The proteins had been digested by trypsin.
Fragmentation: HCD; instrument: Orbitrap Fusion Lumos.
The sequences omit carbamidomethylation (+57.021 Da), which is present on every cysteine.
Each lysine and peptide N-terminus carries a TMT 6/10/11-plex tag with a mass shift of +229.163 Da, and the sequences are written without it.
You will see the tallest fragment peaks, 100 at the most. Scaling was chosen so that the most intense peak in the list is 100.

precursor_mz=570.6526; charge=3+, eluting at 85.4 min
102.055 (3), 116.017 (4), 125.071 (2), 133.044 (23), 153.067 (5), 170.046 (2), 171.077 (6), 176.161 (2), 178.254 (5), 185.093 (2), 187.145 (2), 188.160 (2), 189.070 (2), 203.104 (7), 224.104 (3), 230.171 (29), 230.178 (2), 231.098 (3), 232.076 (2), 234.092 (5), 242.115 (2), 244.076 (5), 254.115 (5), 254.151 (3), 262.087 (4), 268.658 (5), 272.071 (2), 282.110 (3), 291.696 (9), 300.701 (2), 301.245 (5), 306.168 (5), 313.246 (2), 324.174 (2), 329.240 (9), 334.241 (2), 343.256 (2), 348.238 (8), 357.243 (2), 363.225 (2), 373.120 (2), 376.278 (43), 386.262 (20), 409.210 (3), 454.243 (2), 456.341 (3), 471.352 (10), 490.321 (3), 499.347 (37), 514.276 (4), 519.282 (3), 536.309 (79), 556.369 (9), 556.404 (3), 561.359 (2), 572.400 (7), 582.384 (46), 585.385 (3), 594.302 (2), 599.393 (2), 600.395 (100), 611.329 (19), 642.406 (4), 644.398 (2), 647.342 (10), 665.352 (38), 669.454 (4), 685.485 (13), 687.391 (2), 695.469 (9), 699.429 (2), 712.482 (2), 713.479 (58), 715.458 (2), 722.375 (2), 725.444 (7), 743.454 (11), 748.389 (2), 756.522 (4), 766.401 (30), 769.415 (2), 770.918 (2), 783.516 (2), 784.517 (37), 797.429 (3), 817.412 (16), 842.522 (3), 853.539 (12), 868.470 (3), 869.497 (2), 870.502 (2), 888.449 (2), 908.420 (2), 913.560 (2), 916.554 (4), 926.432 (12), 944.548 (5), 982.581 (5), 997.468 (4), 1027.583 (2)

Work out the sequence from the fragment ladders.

Precursor m/z 570.6526, charge 3+, neutral mass 1708.936 Da.

y ladder, starting at 19.018 for water plus a proton, read from the C-terminus:
y1 376.278: +357.260 = K(+229.16)
y2 536.309: +160.031 = C(+57.02)
y3 665.352: +129.043 = E
y4 766.401: +101.049 = T
y5 926.432: +160.031 = C(+57.02)
y6 997.468: +71.036 = A
Last y ion to whole peptide (MH+): 712.48 = an unread stretch

b series, read from the N-terminus, beginning at a proton (1.007):
b1 329.240: +328.233 = V with the terminal +229.16
b2 386.262: +57.022 = G
b3 499.347: +113.085 = L/I
b4 600.395: +101.048 = T
b5 713.479: +113.084 = L/I
b6 784.517: +71.038 = A
b7 944.548: +160.031 = C(+57.02)

This spectrum was matched to VGITLACTECK, which has a computed mass of 1708.926 Da. Caveat: nothing in these steps tells L from I.

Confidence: 99%
Fragment annotation: 102.055 [Imm-E]; 133.044 [Imm-C(cam)]; 203.104 [int. TE-CO]; 230.171 [cleaved tag]; 231.098 [int. TE]; 232.076 [int. AC]; 234.092 [int. CT-CO]; 244.076 [int. CT-H2O]; 262.087 [int. CT]; 268.658 [y2²⁺]; 301.245 [a1]; 324.174 [y3-H2O²⁺]; 329.240 [b1]; 376.278 [y1]; 386.262 [b2]; 471.352 [a3]; 499.347 [b3]; 519.282 [y2-NH3]; 536.309 [y2]; 572.400 [a4]; 582.384 [b4-H2O]; 600.395 [b4]; 647.342 [y3-H2O]; 665.352 [y3]; 685.485 [a5]; 695.469 [b5-H2O]; 713.479 [b5]; 748.389 [y4-H2O]; 756.522 [a6]; 766.401 [y4]; 784.517 [b6]; 908.420 [y5-H2O]; 916.554 [a7]; 926.432 [y5]; 944.548 [b7]; 997.468 [y6]; 1027.583 [b8-H2O]